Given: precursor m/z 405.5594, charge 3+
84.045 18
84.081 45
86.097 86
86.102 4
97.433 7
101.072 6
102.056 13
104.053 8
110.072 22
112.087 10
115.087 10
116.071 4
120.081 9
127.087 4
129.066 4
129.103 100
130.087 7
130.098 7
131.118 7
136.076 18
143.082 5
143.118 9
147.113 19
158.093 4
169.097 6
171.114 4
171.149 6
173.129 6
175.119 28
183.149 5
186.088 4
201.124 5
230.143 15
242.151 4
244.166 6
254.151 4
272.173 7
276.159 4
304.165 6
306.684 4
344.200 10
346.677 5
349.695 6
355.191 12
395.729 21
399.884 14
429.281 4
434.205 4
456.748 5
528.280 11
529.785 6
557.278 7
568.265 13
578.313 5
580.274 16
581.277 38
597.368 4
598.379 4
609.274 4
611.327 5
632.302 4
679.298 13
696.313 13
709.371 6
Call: RIEEIDRQR, probability 95%
Chemical formula: C49H87N19O17 | Error: +3.0 ppm | Matched intensity: 31% | Bonds covered: 5 of 8 | Source protein: Structural maintenance of chromosomes protein 5 (Smc5, Q8CG46) | Species: Mus musculus
Labelled peaks: 84.045 (imm. E-H2O) | 86.097 (imm. L/I) | 101.072 (imm. Q) | 102.056 (imm. E) | 112.087 (imm. R-NH3) | 127.087 (b2-NH3++) | 158.093 (y1-NH3) | 175.119 (y1) | 230.143 (y3++) | 344.200 (y5++) | 399.884 (precursor-NH3+++) | 456.748 (b7++) | 528.280 (b4) | 529.785 (y8++) | 557.278 (y4-NH3)

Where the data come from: This one is from Mus musculus. The enzyme used for digestion was trypsin. Peptides were fragmented with HCD and the spectra were recorded on Q Exactive Plus.